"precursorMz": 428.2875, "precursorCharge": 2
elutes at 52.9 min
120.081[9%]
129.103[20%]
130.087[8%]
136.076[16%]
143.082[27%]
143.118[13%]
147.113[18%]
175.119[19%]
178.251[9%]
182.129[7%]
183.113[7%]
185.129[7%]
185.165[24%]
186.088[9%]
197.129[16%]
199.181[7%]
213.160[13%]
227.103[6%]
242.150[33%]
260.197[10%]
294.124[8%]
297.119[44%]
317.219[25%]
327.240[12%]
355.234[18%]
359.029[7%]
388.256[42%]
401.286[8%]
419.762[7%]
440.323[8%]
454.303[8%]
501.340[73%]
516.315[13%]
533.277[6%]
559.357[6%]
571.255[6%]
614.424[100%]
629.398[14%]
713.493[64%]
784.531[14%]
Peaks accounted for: 147.113 y1 +K; 260.197 y2 +L; 317.219 y3 +G; 388.256 y4 +A; 501.340 y5 +L; 614.424 y6 +L; 713.493 y7 +V; 784.531 y8 +A; 143.082 b2 +AA; 242.150 b3 +V; 355.234 b4 +L; 129.103 y1-18; 130.087 y1-17; 327.240 a4; 185.129 internal LA; 185.165 internal VL-28; 213.160 internal VL
Proposed peptide: AAVLLAGLK
ID confidence: almost certain, 99%
Lower-ranked matches: none found
Intensity explained: 67% | Stretches of unproven order: none

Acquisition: The sample was prepared from Moorella thermoacetica ATCC 39073. Proteomics of the Moorella thermoacetica-CdS photosynthetic biohybrid system, aiming to clarify electron transport, CO2 fixation and energy production. Experimental condition: strain: ATCC 39073. Protease used: trypsin. Peptides were fragmented with HCD and the spectra were recorded on Orbitrap Fusion Lumos.